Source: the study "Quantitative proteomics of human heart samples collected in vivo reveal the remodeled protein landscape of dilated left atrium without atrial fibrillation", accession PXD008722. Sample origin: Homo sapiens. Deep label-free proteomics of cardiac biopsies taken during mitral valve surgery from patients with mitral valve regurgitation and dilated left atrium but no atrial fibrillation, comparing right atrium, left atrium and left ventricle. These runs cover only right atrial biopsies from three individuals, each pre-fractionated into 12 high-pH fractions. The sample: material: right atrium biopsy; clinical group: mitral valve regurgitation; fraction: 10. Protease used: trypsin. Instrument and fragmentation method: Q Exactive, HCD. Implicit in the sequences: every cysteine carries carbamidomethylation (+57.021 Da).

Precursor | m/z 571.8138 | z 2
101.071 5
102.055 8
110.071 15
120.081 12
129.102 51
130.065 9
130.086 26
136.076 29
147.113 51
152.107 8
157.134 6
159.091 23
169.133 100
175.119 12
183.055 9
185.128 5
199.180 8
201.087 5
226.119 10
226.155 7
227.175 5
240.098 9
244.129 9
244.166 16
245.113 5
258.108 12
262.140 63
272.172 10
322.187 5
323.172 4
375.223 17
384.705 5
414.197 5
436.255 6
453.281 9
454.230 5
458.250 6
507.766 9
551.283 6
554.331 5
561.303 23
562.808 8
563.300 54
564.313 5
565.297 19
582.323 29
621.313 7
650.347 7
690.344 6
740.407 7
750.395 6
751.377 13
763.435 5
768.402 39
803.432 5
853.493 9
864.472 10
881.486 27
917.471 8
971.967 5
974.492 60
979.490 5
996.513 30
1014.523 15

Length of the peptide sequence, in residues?
A total of 9 residues.

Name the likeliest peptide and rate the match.
QPDKIWIDK (99%)

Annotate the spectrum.
mz,ion
101.071,a1+
129.102,y1-H2O+
130.086,y1-NH3+
147.113,y1+
159.091,imm. W
226.119,b2+
244.129,y2-H2O+
245.113,y2-NH3+
262.140,y2+
375.223,y3+
384.705,b6++
554.331,a5+
561.303,y4+
562.808,precursor-H2O++
563.300,precursor-NH3++
564.313,b5-H2O+
565.297,b5-NH3+
582.323,b5+
740.407,a6+
750.395,b6-H2O+
751.377,b6-NH3+
768.402,b6+
853.493,a7+
881.486,b7+
979.490,b8-NH3+
996.513,b8+

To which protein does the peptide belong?
Retroelement silencing factor 1 (RESF1, Q9HCM1), residues 1544 to 1552.

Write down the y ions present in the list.
y1, y2, y3 and y4.

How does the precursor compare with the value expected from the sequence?
The mass error is -0.1 ppm, as the calculated m/z is 571.8139.